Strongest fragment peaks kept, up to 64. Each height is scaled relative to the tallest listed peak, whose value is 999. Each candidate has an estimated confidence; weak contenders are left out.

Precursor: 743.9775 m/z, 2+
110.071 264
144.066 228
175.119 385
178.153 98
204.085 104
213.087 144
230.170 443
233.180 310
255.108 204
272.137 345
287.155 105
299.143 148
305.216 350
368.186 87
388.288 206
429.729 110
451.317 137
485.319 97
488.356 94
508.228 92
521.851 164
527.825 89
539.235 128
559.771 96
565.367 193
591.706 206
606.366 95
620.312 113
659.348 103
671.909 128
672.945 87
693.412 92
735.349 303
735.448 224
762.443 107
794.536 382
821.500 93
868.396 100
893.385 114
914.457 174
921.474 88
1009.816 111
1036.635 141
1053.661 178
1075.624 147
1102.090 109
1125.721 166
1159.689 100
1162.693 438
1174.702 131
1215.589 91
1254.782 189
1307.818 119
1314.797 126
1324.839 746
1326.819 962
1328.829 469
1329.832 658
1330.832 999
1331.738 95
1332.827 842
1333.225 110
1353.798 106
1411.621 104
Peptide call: [TMTpro]-K[TMTpro]GGAGGK[TMTpro] [85%]
PTMs: a TMTpro tag on the N-terminus, a TMTpro tag on K1 and a TMTpro tag on K7
Chemical formula: C47[13C]21H118N12[15N]6O17
Error: -3.0 ppm
Intensity explained: 9%
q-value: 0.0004
Organism: Homo sapiens
Observed mass: 1485.940 Da
Labelled peaks:
cleaved tag: 305.22
y1: 451.32
y3: 565.37
y5: 693.41
b2: 794.54
b6: 1036.64

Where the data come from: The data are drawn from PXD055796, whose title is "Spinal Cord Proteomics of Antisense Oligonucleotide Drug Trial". Source species: Homo sapiens. Experimental condition: run type: fraction series; material: spinal cord tissue; extract: high-pH reversed-phase peptide fraction; fraction: 23. The sample was digested using trypsin. Spectra from Orbitrap Astral, fragmentation method HCD.